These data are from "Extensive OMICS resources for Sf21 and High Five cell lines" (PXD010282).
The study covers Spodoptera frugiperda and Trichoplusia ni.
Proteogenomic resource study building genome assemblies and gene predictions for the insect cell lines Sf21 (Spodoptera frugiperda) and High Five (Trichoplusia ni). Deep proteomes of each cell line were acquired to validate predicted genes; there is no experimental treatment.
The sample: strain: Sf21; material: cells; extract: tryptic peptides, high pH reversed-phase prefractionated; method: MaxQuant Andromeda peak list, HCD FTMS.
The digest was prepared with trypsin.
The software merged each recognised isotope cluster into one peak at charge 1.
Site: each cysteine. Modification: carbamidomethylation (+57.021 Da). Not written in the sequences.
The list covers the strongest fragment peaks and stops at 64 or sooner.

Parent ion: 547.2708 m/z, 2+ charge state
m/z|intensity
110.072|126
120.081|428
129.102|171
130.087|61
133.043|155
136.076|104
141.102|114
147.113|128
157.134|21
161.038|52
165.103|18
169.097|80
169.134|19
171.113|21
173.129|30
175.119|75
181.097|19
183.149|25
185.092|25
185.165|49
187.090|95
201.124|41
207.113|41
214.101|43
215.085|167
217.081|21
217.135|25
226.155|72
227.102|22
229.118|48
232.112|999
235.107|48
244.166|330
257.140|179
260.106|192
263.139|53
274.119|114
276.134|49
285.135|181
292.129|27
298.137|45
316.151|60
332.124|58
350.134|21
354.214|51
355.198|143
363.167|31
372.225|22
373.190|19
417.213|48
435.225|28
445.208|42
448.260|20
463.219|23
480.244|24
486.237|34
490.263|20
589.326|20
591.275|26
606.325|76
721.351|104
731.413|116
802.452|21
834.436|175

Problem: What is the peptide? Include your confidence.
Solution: CVLDSFQPK (0.99)

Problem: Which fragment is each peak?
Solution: 232.112 -> a2 | 120.081 -> immonium F | 244.166 -> y2 | 260.106 -> b2 | 834.436 -> y7 | 129.102 -> y1-H2O | 133.043 -> a1 | 355.198 -> y3-NH3 | 147.113 -> y1 | 721.351 -> y6 | 606.325 -> y5 | 226.155 -> y2-H2O | 130.087 -> y1-NH3 | 316.151 -> internal LDS | 332.124 -> internal DSF-H2O | 354.214 -> y3-H2O | 276.134 -> internal FQ | 235.107 -> internal SF | 229.118 -> internal LD | 298.137 -> internal LDS-H2O | 207.113 -> internal SF-CO | 201.124 -> internal LD-CO | 363.167 -> internal SFQ | 463.219 -> internal LDSF | 372.225 -> y3 | 350.134 -> internal DSF | 373.190 -> b3

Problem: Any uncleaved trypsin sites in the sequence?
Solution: None.